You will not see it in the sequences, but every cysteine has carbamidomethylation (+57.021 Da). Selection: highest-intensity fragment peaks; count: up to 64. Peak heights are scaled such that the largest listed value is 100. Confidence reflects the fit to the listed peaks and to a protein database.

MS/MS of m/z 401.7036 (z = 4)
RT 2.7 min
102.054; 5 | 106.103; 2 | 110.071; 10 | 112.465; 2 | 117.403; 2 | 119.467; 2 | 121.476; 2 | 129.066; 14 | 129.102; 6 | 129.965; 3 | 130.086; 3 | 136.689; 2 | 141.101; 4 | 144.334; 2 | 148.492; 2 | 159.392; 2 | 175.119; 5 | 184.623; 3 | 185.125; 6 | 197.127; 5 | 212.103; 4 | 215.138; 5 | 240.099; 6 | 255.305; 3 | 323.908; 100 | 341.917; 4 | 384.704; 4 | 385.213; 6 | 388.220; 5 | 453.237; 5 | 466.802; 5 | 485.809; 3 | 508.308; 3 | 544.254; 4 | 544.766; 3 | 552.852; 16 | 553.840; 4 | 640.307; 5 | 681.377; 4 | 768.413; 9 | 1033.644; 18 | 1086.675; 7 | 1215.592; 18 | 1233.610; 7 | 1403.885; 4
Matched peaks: 388.220: y4, 681.377: y6, 768.413: y7, 384.704: y7²⁺, 453.237: y8²⁺, 1233.610: y11, 129.102: y1-H2O, 130.086: y1-NH3, 1215.592: y11-H2O, 240.099: b2-H2O, 102.054: a1, 110.071: imm(H)
Matches:
1. EQLEQAHSHRPSGK: strong
Mods: none | Molecular formula: C66H106N24O23 | Precursor mass error: -0.6 ppm | Matched intensity: 24% | Cleavages seen: 5 of 13 | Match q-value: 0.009 | Order not shown by the fragments: E1-L3, E4-A6, H9-R10, P11-K14

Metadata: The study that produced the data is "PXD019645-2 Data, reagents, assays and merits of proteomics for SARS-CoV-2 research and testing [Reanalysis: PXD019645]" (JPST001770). The enzyme used for digestion was trypsin. Mass spectrometer used: Orbitrap Fusion Lumos.